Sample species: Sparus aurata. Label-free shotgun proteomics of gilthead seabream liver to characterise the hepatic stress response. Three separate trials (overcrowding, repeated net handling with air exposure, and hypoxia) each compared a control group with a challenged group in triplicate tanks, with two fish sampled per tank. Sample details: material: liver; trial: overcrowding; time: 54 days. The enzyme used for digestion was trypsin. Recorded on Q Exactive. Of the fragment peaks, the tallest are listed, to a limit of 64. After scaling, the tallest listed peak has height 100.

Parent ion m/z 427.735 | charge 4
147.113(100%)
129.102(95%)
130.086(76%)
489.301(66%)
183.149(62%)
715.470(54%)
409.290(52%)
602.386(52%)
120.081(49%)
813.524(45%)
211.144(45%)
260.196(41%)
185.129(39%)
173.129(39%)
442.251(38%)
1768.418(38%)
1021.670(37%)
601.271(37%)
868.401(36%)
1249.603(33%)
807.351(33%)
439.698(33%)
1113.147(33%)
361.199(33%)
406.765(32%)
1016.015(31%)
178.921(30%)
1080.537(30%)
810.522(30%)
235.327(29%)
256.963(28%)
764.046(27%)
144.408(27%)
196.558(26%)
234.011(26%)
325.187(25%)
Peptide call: ASQHTFSHPLLAASLK (90%)
Modified residues: none
Monoisotopic mass: 1706.9104 Da
Explained intensity: 40%
Backbone bonds with an ion: 6 of 15
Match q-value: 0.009
Neutral mass: 1706.911 Da
Labelled peaks: {"120.081": "F immonium", "129.102": "y1-H2O", "130.086": "y1-NH3", "147.113": "y1", "260.196": "y2", "406.765": "y8(2+)", "439.698": "b8-H2O(2+)", "489.301": "y5", "602.386": "y6", "715.470": "y7"}